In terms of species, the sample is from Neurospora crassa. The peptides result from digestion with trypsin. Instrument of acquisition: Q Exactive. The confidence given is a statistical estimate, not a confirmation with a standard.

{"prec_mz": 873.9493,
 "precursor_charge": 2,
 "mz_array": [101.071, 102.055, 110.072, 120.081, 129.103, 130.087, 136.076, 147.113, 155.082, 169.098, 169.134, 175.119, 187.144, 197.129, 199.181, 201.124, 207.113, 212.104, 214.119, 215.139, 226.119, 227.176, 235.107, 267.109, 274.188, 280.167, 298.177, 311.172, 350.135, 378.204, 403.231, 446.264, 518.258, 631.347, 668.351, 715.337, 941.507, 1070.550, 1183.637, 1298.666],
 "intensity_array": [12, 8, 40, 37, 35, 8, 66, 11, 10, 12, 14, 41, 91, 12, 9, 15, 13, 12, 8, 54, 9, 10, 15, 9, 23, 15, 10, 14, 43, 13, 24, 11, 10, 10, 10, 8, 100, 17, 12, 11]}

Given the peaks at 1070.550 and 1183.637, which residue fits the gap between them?
Delta = 113.087; match: leucine or isoleucine (L/I) (residue mass 113.084).

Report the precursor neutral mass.
Evaluating 2 × (m/z − 1.00728) gives 1745.884 Da.

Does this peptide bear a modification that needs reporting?
None to report.

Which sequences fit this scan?
TIYADLEPNVIDEVR (confidence 99%)

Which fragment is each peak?
102.06 (imm. E), 136.08 (imm. Y), 175.12 (y1), 187.14 (a2), 197.13 (b2-H2O), 207.11 (YA-CO internal), 212.10 (PN internal), 214.12 (NV internal), 215.14 (b2), 235.11 (YA internal), 274.19 (y2), 311.17 (PNV internal), 350.14 (YAD internal), 378.20 (b3), 403.23 (y3), 518.26 (y4), 631.35 (y5), 941.51 (y8), 1070.55 (y9), 1183.64 (y10), 1298.67 (y11)